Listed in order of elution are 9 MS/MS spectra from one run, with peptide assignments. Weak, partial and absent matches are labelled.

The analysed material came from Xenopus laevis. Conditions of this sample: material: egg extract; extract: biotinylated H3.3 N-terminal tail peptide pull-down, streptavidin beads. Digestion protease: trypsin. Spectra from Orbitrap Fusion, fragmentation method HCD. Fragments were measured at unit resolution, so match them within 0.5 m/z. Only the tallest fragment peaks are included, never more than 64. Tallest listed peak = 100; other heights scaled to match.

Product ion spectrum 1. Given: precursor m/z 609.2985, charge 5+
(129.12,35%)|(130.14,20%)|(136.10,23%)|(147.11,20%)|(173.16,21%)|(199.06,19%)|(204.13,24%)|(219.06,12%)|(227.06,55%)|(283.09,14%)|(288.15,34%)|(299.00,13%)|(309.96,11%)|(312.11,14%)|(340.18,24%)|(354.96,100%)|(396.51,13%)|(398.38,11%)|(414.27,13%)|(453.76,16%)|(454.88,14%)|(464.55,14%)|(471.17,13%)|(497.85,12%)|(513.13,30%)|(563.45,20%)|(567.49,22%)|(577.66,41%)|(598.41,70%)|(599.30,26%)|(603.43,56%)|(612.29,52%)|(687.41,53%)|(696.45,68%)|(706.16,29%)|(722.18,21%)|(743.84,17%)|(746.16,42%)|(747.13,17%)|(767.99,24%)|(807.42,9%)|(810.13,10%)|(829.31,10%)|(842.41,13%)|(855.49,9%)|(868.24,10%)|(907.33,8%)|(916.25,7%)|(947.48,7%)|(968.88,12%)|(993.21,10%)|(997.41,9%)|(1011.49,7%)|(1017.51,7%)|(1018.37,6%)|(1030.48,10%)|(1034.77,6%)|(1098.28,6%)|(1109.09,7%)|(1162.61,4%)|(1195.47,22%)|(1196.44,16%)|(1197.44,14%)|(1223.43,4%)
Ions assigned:
  147.11 y1 +K
  204.13 y2 +G
  513.13 y5 +GHD
  1011.49 y10
  1098.28 y11 +S
  1195.47 y12 +P
  598.41 y12^2
  767.99 y15^2 +PEL
  340.18 b5^2
  1223.43 b10
  612.29 b10^2
  868.24 b15^2
  129.12 y1-18
  1196.44 y12+i
Sequence: QEHQREN(+0.98)GQDVSVPELPSGQTVIGHDGK (confidence 45%); Q(+0.98)EHQRENGQDVSVPELPSGQTVIGHDGK (confidence 30%); QEHQRENGQ(+0.98)DVSVPELPSGQTVIGHDGK (confidence 5%)

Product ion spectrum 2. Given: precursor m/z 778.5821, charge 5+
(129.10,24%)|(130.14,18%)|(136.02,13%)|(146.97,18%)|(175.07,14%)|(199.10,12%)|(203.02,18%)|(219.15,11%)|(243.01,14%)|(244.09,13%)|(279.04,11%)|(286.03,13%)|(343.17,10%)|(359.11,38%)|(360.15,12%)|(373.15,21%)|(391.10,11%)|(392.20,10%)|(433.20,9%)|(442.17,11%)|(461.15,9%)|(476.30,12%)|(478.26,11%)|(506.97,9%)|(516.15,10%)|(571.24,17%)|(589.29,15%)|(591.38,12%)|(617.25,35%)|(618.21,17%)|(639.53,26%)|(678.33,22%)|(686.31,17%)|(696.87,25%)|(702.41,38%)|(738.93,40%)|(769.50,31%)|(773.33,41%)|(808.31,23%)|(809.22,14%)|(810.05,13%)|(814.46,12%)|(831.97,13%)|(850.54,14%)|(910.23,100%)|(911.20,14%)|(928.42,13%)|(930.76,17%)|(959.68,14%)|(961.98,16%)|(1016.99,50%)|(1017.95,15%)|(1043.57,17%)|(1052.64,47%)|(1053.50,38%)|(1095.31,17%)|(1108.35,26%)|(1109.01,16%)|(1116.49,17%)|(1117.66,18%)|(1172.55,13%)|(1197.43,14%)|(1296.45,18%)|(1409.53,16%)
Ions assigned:
  146.97 y1 +K
  1172.55 y11
  773.33 y14^2 +HHV
  959.68 y18^2
  1016.99 y19^2 +N(+0.98)
  1052.64 y20^2 +A
  702.41 y20^3
  1116.49 y21^2 +Q
  203.02 b2 +TT
  391.10 b4 +ST
  589.29 b6 +PT
  686.31 b7 +P
  1409.53 b28^2
  129.10 y1-18
  1043.57 y20-18^2
  373.15 b4-18
  571.24 b6-18
  175.07 a2
Sequence: TTSTPTPPQSTVGSSEVQAN(+0.98)GESVHHVTVVVRPDDGSK (confidence 85%)
Precursor mass error: -0.8 ppm
Intensity explained: 32%

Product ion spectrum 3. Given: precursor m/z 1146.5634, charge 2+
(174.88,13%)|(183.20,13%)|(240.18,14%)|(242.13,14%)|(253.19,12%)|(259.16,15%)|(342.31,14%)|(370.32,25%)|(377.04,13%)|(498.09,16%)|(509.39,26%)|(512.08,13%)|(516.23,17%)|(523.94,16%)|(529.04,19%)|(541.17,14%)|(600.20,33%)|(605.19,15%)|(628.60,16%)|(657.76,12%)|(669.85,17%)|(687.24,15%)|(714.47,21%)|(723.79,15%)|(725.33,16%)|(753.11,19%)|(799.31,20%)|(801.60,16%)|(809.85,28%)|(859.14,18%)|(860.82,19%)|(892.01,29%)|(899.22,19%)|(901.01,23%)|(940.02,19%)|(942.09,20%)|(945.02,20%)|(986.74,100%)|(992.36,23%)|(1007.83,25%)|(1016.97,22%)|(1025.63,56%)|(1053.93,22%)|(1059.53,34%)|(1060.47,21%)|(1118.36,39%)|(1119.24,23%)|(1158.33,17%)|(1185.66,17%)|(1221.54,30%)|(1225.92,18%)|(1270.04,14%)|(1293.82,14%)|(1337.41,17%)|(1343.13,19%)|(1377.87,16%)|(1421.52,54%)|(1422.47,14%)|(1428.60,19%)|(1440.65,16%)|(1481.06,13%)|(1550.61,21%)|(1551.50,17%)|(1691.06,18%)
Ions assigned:
  174.88 y1 +R
  529.04 y4 +PKE
  600.20 y5 +A
  687.24 y6 +S
  1221.54 y11
  1421.52 y13 +AE
  1550.61 y14 +E
  1025.63 y18^2
  242.13 b2 +IQ
  512.08 y4-17
  1422.47 y13+i
  1551.50 y14+i
Sequence: IQQEELEAEYSLGNSAPKER selected as M+1 (confidence 99%)
Intensity explained: 22%

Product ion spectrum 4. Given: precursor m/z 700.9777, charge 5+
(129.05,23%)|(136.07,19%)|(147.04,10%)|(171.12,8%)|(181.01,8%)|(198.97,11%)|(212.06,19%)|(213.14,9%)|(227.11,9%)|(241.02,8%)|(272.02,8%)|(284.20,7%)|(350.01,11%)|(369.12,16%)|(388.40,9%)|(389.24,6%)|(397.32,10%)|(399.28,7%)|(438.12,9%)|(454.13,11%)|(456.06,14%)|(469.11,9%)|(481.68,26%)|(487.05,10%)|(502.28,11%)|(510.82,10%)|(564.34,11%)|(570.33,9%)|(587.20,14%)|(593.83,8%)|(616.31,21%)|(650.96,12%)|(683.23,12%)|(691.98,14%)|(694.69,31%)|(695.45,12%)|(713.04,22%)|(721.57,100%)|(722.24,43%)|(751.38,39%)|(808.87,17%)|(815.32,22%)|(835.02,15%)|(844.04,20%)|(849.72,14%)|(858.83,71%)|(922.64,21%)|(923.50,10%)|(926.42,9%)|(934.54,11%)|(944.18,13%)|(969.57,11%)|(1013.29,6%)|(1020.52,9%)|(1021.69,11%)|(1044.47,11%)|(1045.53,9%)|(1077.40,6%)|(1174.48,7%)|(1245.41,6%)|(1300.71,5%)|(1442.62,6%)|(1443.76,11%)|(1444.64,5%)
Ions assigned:
  147.04 y1 +K
  587.20 y5
  1174.48 y10
  1443.76 y13 +PTA
  722.24 y13^2
  858.83 y16^2 +NGT
  397.32 b7^2
  454.13 b8^2 +L
  1020.52 b9 +N
  510.82 b9^2
  616.31 b11^2 +PN
  844.04 b16^2
  570.33 y5-17
  934.54 y18-18^2
  835.02 b16-18^2
  1300.71 a12
  129.05 y1-18 or b2^2
  1444.64 y13+i
Sequence: KKPTPIQLNPNPEGTAVNGTPTAETN(+0.98)LEALQKK (confidence 75%); KKPTPIQLNPNPEGTAVN(+0.98)GTPTAETNLEALQKK (confidence 10%)

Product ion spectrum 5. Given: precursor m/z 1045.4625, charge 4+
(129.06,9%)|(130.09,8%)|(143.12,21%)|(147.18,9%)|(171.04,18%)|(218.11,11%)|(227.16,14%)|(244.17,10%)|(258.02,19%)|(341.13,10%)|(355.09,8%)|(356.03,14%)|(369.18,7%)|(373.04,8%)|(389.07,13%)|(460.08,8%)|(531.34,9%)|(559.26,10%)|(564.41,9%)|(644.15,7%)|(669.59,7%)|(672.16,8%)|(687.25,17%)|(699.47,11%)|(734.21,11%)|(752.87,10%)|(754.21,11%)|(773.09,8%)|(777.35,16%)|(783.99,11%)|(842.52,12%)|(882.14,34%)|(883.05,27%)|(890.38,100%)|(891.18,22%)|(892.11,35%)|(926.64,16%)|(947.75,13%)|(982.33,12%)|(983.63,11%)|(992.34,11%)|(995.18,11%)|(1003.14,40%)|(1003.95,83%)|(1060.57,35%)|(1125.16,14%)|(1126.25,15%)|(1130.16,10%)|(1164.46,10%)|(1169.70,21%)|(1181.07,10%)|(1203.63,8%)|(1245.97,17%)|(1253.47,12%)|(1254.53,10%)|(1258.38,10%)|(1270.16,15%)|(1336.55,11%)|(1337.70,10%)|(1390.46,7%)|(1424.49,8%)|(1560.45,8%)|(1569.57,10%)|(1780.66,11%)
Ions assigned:
  147.18 y1 +K
  218.11 y2 +A
  734.21 y7
  992.34 y9 +EE
  1424.49 y13
  777.35 y14^2 +E
  890.38 y16^2 +PE
  669.59 y18^3 +PE
  1060.57 y19^2 +N
  1125.16 y20^2 +E
  1253.47 y22^2 +EQ
  1169.70 y31^3
  171.04 b2 +AV
  258.02 b3 +S
  373.04 b4 +D
  559.26 b5 +W
  672.16 b6 +I
  129.06 y1-18
  355.09 b4-18
  143.12 a2
  644.15 a6
  531.34 a5 or y5-18
  1003.14 y27^3 or y18^2
Sequence: AVSDWIDQQEKDSGIEQENPEPEETETTEEGKDSEAK selected as M+1 (confidence 75%); AVSDWIDQQ(+0.98)EKDSGIEQENPEPEETETTEEGKDSEAK (confidence 5%); AVSDWIDQ(+0.98)QEKDSGIEQENPEPEETETTEEGKDSEAK (confidence 5%)

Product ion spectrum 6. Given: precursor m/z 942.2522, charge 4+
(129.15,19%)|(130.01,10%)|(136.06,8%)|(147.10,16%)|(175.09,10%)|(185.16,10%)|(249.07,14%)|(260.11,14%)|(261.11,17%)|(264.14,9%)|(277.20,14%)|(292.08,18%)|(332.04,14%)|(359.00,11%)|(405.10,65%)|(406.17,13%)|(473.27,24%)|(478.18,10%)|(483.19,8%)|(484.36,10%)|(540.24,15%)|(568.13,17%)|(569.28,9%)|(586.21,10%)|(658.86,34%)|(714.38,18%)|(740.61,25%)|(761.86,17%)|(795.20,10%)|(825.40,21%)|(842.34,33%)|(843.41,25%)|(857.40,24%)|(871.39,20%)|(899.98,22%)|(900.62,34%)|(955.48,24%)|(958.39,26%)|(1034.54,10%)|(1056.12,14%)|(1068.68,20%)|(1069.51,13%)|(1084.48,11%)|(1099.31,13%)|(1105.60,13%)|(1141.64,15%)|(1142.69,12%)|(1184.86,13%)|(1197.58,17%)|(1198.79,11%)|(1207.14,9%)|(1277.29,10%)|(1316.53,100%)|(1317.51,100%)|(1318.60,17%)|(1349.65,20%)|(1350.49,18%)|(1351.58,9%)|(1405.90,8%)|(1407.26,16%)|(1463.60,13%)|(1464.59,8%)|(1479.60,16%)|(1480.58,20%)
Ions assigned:
  147.10 y1 +K
  260.11 y2 +L
  359.00 y3 +V
  473.27 y4 +N
  586.21 y5 +I
  714.38 y6 +Q
  842.34 y7 +Q
  955.48 y8 +I
  1068.68 y9 +L
  1197.58 y10 +E
  1084.48 b22^2
  1141.64 b23^2 +D
  1349.65 b27^2
  825.40 y7-17
  175.09 a2
  1069.51 y9+i
Sequence: TTVSNKPAQGISKKPATVGN(+0.98)GEDESAELIQQINVLK (confidence 70%); TTVSN(+0.98)KPAQGISKKPATVGNGEDESAELIQQINVLK (confidence 10%); TTVSNKPAQ(+0.98)GISKKPATVGNGEDESAELIQQINVLK (confidence 5%)

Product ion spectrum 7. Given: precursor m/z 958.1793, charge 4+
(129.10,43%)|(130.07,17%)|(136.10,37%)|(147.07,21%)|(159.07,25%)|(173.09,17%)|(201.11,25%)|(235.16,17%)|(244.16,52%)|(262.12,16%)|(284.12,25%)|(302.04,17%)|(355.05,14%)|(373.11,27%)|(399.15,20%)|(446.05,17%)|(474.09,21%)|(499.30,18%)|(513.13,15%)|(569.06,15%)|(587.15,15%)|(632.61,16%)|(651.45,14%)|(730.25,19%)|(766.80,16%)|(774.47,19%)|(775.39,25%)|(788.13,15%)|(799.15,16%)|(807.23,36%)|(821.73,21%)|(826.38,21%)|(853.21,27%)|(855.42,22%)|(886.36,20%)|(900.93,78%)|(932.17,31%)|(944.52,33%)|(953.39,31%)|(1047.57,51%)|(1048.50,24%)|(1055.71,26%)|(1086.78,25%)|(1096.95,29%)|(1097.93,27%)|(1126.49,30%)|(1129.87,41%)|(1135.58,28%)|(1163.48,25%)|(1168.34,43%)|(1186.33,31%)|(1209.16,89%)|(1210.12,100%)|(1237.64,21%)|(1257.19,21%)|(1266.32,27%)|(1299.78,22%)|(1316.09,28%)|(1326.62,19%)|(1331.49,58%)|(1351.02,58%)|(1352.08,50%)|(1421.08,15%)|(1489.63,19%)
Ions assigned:
  147.07 y1 +K
  262.12 y2 +D
  651.45 y5 +PYE
  1209.16 y20^2
  1351.02 y23^2 +PAD
  900.93 y23^3
  1489.63 y25^2 +YN
  1047.57 y26^3 +Y
  173.09 b2 +AT
  302.04 b3 +E
  373.11 b4 +A
  1126.49 b21^2
  129.10 y1-18
  284.12 b3-18
  513.13 b6-18
  953.39 p-18^4
  136.10 imm. Y
Sequence: ATEAASSAYYNPADPHNVYMPMDRPPPYAPYEDK selected as M+1 (confidence 85%)
Intensity explained: 32%

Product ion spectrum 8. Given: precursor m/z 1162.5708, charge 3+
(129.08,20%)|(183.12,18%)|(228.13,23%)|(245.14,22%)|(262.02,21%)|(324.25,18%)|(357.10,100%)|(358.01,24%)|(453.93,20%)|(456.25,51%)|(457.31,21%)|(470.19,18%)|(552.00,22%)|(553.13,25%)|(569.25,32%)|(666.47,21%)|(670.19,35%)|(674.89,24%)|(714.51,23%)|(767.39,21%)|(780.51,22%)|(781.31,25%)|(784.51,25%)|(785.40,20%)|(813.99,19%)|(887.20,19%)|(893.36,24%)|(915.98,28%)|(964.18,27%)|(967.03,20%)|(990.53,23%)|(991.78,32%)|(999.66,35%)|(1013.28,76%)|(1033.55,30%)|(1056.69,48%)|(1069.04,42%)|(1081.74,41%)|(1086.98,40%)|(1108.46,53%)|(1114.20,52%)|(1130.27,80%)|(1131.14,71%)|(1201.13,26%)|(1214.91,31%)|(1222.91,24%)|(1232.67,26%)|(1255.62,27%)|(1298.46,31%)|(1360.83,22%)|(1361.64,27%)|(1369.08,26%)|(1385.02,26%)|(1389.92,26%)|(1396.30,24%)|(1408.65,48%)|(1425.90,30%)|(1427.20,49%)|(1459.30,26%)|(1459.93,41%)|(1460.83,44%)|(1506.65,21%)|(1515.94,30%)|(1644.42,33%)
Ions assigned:
  670.19 y6
  784.51 y7 +N
  1460.83 y13
  1069.04 y19^2
  1360.83 y24^2
  357.10 b3 +VEQ
  456.25 b4 +V
  569.25 b5 +L
  1013.28 b18^2
  1408.65 b25^2
  129.08 y1-18
  767.39 y7-17
  666.47 b6 or y12^2
  358.01 b3+i
  457.31 b4+i
Sequence: VEQVLPVEQVQVPEPEHSELGM(+15.99)DDNPVAQQK selected as M+1 (confidence 85%)
Intensity explained: 28%

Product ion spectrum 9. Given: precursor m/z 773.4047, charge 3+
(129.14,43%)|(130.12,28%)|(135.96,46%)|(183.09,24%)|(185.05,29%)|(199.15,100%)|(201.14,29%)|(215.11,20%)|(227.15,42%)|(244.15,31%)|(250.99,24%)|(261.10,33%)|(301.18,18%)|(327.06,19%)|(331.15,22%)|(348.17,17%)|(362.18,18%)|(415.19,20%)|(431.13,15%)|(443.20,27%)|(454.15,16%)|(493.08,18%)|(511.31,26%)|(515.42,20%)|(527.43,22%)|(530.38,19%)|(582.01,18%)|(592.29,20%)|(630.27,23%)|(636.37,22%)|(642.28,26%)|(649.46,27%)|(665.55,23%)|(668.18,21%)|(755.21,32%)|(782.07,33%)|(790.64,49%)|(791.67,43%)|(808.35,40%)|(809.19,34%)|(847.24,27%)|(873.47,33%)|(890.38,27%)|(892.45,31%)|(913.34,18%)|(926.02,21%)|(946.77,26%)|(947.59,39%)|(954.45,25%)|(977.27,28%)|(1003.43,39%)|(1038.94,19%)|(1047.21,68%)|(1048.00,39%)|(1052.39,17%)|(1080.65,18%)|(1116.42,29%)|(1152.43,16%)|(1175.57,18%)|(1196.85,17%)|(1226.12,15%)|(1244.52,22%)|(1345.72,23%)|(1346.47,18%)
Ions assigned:
  250.99 y2 +TM
  493.08 y4 +EL
  808.35 y7 +AIM
  327.06 b3 +AVR
  511.31 b5 +AL
  954.45 b9
  592.29 b11^2 +ND
  755.21 b14^2 +IVN
  790.64 b15^2 +A
  913.34 b17^2 +IM
  782.07 b15-18^2
Sequence: AVRALKNNSNDIVNAIMELTM selected as M+1 (confidence 99%)
Intensity explained: 17%